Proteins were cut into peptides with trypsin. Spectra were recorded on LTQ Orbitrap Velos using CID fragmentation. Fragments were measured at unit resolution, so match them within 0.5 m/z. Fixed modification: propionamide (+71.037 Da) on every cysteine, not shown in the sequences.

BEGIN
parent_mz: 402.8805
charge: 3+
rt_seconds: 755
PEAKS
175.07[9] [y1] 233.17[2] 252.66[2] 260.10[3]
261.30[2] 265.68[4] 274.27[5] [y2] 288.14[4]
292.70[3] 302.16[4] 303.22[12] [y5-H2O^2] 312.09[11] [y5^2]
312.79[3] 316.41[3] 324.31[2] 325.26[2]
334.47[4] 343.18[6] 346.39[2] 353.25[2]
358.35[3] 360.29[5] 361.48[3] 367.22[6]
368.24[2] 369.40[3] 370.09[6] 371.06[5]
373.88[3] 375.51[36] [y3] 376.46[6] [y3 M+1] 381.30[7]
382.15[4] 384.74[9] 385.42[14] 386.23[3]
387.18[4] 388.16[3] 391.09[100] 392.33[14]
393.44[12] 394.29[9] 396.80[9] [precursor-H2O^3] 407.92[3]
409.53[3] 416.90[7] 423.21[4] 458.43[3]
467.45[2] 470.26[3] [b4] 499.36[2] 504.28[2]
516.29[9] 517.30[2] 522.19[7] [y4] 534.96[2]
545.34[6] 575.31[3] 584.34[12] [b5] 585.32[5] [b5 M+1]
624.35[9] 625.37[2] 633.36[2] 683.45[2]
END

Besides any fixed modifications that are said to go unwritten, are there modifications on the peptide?
Yes. Mods: oxidation on M7.

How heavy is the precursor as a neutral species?
A neutral mass of 1205.620 Da follows from (m/z − 1.00728) × 3.

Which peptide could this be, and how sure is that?
VRDVNTM[Oxidation]TVR, probability 0.99